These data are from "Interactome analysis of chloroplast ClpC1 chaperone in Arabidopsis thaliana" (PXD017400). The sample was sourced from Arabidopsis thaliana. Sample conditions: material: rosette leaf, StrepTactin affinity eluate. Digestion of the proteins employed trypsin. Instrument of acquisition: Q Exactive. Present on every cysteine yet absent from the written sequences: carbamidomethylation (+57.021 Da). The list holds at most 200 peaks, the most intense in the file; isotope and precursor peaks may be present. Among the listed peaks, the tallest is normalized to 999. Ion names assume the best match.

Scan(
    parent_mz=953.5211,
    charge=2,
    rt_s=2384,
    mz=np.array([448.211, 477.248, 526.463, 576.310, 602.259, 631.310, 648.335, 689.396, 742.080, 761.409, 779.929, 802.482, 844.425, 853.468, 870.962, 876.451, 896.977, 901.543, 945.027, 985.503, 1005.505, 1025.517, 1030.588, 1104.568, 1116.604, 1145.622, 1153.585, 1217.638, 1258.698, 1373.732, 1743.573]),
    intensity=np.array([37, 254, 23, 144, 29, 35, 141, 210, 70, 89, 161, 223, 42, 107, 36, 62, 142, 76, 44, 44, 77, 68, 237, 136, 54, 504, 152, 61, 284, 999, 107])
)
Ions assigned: -
Peptide matches: not identified
Neutral mass: 1905.028 Da